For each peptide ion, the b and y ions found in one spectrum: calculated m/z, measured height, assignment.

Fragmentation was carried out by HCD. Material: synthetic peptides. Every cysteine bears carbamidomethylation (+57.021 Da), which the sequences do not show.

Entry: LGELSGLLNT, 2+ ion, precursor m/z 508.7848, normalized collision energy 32
120.066 30 y1
234.108 25 y2
300.155 13 b3
347.193 2 y3
413.239 16 b4
500.271 13 b5
557.293 17 b6
670.377 100 b7
783.461 51 b8
897.504 12 b9

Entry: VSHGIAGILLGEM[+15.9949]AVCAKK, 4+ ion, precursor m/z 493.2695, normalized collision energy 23
147.113 3 y1
368.211 9 b8²⁺
374.860 11 y10³⁺
381.188 1 b4
412.212 4 y7²⁺
412.554 17 y11³⁺
424.753 10 b9²⁺
450.249 2 y12³⁺
476.733 4 y8²⁺
481.295 2 b10²⁺
492.935 7 y14³⁺
494.272 18 b5
505.244 99 y9²⁺
561.786 100 y10²⁺
565.309 6 b6
595.323 2 y17³⁺
605.344 2 y5
618.328 72 y11²⁺
622.331 34 b7
624.334 5 y18³⁺
674.870 2 y12²⁺
676.381 3 y6
683.363 1 b14²⁺
703.381 6 y13²⁺
735.415 54 b8
738.899 1 y14²⁺
823.416 2 y7
848.499 20 b9
1009.481 3 y9

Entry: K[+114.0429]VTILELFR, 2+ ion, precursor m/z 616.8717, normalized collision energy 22
342.214 47 b2
435.271 11 y3
443.261 17 b3
556.345 20 b4
564.314 12 y4
669.429 9 b5
677.398 24 y5
790.482 16 y6
798.472 7 b6
891.530 100 y7
911.556 8 b7

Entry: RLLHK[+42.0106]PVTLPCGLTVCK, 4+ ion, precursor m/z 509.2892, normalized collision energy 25
147.113 11 y1
307.143 13 y2
339.186 3 y6²⁺
345.724 9 b5²⁺
383.277 2 b3
399.920 3 b10³⁺
406.212 11 y3
443.785 10 b7²⁺
467.728 86 y8²⁺
494.309 40 b8²⁺
507.260 50 y4
543.648 7 b14³⁺
550.851 100 b9²⁺
620.344 11 y5
677.365 53 y6
679.392 12 b11²⁺
690.441 13 b5
707.903 46 b12²⁺
764.445 3 b13²⁺
837.396 16 y7
934.448 14 y8
1100.694 10 b9

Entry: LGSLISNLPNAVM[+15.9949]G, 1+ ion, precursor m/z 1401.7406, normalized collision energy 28
223.075 1 y2
322.143 1 y3
371.229 2 b4
393.180 1 y4
484.313 2 b5
604.276 100 y6
685.388 6 b7
717.360 14 y7
798.472 17 b8
831.403 4 y8
895.525 1 b9
918.435 7 y9
1009.568 2 b10
1031.519 2 y10
1080.605 7 b11
1144.603 2 y11
1179.673 9 b12
1326.709 2 b13

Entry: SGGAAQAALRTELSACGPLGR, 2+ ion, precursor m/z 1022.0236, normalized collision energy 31
175.119 83 y1
202.082 17 b3
232.140 17 y2
273.119 33 b4
344.156 33 b5
442.277 33 y4
499.299 50 y5
543.252 33 b7
614.289 17 b8
659.329 33 y6
727.373 33 b9
730.366 17 y7
750.901 17 y14²⁺
786.420 33 y15²⁺
817.398 33 y8
850.449 17 y16²⁺
883.474 33 b10
930.483 100 y9
1059.525 33 y10
1113.565 100 b12
1160.573 67 y11
1226.649 50 b13
1313.681 33 b14
1384.718 33 b15
1544.749 33 b16
1601.770 50 b17
1868.928 33 b20

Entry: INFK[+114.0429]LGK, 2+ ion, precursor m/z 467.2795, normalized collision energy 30
147.113 8 y1
204.134 22 y2
228.134 37 b2
317.218 33 y3
353.716 4 y5²⁺
375.203 4 b3
410.737 4 y6²⁺
559.356 33 y4
617.341 12 b4
706.425 88 y5
730.425 2 b5
820.468 100 y6